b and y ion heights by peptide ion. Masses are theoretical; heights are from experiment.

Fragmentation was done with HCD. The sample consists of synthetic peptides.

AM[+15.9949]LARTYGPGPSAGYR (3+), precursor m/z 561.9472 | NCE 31
175.1190	8	y1
219.0798	16	b2
325.6665	22	y6++
332.1638	1	b3
395.2037	8	y3
402.7036	18	y8++
403.2010	8	b4
431.2143	5	y9++
440.7209	2	b8++
466.2408	10	y4
517.7581	1	b10++
553.2729	23	y5
559.3021	1	b5
641.3204	7	y12++
650.3256	36	y6
660.3497	5	b6
676.8389	36	y13++
707.3471	34	y7
733.3810	100	y14++
804.3999	9	y8
806.8987	1	y15++
823.4131	8	b7
861.4213	11	y9
880.4346	27	b8
1024.4846	1	y10
1034.5088	10	b10

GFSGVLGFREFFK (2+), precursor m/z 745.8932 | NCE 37
147.1128	31	y1
205.0972	48	b2
292.1292	15	b3
294.1812	19	y2
349.1506	14	b4
441.2496	8	y3
448.2191	8	b5
465.7452	3	y7++
522.2873	10	y8++
561.3031	4	b6
570.2922	3	y4
600.3322	4	y10++
643.8482	5	y11++
726.3933	9	y5
873.4617	11	y6
921.4941	4	b9
930.4832	85	y7
1043.5673	100	y8
1050.5367	5	b10
1142.6357	17	y9
1197.6051	7	b11
1199.6571	25	y10
1286.6892	31	y11
1344.6736	2	b12

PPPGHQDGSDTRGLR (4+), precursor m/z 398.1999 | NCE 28
175.1190	3	y1
195.1128	3	b2
243.6266	2	b5++
301.6903	100	y5++
307.6559	2	b6++
345.2245	2	y3
349.1870	2	b4
365.1694	2	b7++
414.5376	6	y11+++
431.2305	15	y8++
433.5447	3	y12+++
465.8956	29	y13+++
486.2459	5	b5
488.7440	9	y9++
494.7096	12	b10++
498.2466	47	y14+++
552.7733	9	y10++
621.3027	2	y11++
649.8134	5	y12++
698.3398	6	y13++

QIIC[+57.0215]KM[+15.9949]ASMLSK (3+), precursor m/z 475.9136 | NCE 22
147.1128	9	y1
234.1448	9	y2
242.1499	9	b2
347.2289	9	y3
392.1906	5	y7++
456.2381	23	y8++
478.2694	18	y4
536.2534	95	y9++
565.3014	23	y5
592.7954	100	y10++
636.3385	18	y6
649.3375	9	y11++

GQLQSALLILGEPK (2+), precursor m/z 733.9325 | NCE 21
147.1128	1	y1
186.0873	100	b2
244.1656	61	y2
299.1714	62	b3
373.2082	37	y3
427.2299	30	b4
430.2296	61	y4
514.2620	17	b5
543.3137	56	y5
584.8505	13	y11++
585.2991	17	b6
641.3925	61	y12++
656.3978	41	y6
698.3832	20	b7
705.4218	3	y13++
769.4818	41	y7
811.4672	21	b8
882.5659	42	y8
924.5513	24	b9
953.6030	31	y9
1037.6354	18	b10
1040.6350	79	y10
1094.6569	15	b11
1168.6936	48	y11
1223.6995	16	b12
1281.7777	29	y12

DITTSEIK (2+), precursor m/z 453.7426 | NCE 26
147.1128	4	y1
229.1183	19	b2
260.1969	9	y2
330.1660	4	b3
339.6871	3	y6++
476.2715	8	y4
577.3192	17	y5
678.3668	100	y6

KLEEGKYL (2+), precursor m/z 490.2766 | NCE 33
132.1019	21	y1
242.1863	21	b2
295.1652	58	y2
343.1976	3	b6++
371.2289	15	b3
423.2602	12	y3
424.7292	33	b7++
480.2816	18	y4
500.2715	15	b4
557.2930	33	b5
609.3243	15	y5
685.3879	100	b6
738.3668	39	y6
848.4512	12	b7
851.4509	36	y7